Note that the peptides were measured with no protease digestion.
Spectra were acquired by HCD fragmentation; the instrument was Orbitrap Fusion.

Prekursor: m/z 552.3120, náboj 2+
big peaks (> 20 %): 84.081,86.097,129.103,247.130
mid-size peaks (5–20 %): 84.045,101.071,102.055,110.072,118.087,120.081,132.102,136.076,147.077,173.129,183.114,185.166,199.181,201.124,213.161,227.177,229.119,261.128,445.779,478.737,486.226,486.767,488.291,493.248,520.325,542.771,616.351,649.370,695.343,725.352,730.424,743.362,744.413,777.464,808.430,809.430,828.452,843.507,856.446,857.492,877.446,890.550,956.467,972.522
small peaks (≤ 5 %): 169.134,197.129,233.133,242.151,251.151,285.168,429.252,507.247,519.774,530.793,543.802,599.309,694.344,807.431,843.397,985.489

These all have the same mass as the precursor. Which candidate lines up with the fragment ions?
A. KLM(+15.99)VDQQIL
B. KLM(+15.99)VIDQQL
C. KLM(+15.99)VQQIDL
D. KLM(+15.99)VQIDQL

Choice C, KLM(+15.99)VQQIDL.

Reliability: 0.99
What each peak is: {"84.045": "Q-NH3 immonium", "84.081": "K-NH3 immonium", "86.097": "L/I immonium", "101.071": "Q immonium", "132.102": "y1", "229.119": "y2-H2O", "247.130": "y2", "429.252": "b7++", "486.767": "b8++", "488.291": "b4", "543.802": "parent-NH3++", "599.309": "y5-NH3", "616.351": "b5", "744.413": "b6", "857.492": "b7", "972.522": "b8"}
Likely also present: VLIKEFRVV (2+), giving y1 118.087, b2 213.161, y4 520.325, y5 649.370, y6 777.464, y7 890.550